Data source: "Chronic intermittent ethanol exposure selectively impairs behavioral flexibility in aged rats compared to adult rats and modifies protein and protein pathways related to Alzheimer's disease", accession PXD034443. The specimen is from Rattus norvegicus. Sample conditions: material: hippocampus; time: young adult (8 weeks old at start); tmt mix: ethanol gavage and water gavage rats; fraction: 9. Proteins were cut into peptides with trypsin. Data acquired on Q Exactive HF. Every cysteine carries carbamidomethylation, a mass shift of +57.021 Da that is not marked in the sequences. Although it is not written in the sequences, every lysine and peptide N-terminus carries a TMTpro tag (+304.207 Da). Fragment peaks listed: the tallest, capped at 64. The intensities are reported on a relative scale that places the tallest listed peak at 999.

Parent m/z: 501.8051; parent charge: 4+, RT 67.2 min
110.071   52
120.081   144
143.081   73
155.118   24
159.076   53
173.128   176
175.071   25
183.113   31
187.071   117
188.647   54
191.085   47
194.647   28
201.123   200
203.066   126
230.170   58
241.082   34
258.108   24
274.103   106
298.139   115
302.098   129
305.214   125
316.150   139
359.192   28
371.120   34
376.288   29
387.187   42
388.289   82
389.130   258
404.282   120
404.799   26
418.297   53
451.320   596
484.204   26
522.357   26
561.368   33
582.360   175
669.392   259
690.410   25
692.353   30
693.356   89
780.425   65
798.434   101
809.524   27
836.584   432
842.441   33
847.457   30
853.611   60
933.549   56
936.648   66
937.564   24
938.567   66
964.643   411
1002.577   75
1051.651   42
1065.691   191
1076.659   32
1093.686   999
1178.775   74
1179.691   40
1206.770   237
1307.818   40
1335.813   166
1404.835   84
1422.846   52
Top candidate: VKQELESMK (secure, 99%)
Precursor mass error: +0.3 ppm
Matched intensity: 60%
Backbone bonds with an ion: 8 of 8
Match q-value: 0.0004
Precursor neutral mass: 2003.191 Da
Stretches of unproven order: none
Marked peaks:
ion	m/z
b4	1093.686
y1	451.320
b2	836.584
b3	964.643
y3	669.392
b5	1206.770
a4	1065.691
y2	582.360
b6	1335.813
cleaved tag	305.214
b1	404.282
y4	798.434
b7-H2O	1404.835
a5	1178.775
a3	936.648
y4-H2O	780.425
b7	1422.846
a6	1307.818
int(KQ)	561.368
b4-NH3	1076.659
a1	376.288
int(KQE)	690.410
int(QE)	258.108